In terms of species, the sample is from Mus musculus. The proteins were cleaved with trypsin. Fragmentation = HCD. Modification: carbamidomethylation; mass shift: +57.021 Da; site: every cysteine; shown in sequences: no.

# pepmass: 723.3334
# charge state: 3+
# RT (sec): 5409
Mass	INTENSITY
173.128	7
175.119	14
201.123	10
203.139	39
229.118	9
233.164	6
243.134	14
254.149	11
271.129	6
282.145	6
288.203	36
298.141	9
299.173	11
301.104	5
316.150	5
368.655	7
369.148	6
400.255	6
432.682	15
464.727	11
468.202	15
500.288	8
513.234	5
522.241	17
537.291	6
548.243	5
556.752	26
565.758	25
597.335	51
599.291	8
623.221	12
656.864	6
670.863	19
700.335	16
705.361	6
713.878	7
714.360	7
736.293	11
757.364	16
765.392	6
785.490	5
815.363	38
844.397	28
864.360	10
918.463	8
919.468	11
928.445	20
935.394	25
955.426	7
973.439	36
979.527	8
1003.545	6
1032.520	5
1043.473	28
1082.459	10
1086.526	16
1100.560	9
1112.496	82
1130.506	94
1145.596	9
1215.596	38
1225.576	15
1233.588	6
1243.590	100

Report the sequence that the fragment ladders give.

The 3+ precursor at m/z 723.3334 corresponds to a neutral mass of 2166.978 Da.

y series read C-terminus first; origin at water plus a proton (19.018):
y1 175.119: +156.101 = R
y2 288.203: +113.084 = L/I
y4 500.288: +212.085 = a gap that could be D + P
y5 597.335: +97.047 = P
y6 757.364: +160.029 = C(+57.02)
y7 844.397: +87.033 = S
y8 973.439: +129.042 = E
y9 1086.526: +113.087 = L/I
y10 1233.588: +147.062 = F
The whole peptide (MH+) lies 934.40 above the last y ion, matching a gap that this step does not resolve

For the b series, read from the N-terminus and start from a proton (1.007):
b? 623.221: +622.214 = a gap that this step does not resolve
b? 736.293: +113.072 = L/I
b? 864.360: +128.067 = Q
b? 935.394: +71.034 = A
b? 1082.459: +147.065 = F

Sequence with mass gaps: (622.214 Da)LQAFLESCP(212.085 Da)LR. I and L are not distinguished.

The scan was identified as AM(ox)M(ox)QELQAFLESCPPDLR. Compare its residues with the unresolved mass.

- AM(ox)M(ox)QE: calculated 622.209, observed 622.214
- PD: calculated 212.080, observed 212.085
Its calculated mass is 2166.975 Da, and the precursor gives 2166.978.

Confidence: 0.99
Assignments: y5 597.335 | y10-H2O 1215.596 | y2 288.203 | y8 973.439 | y7 844.397 | b8 935.394 | y6 757.364 | y9 1086.526 | y1 175.119 | b5 623.221 | b6 736.293 | y5++ 299.173 | b7 864.360 | b9 1082.459 | y4 500.288 | y8-H2O 955.426 | y10 1233.588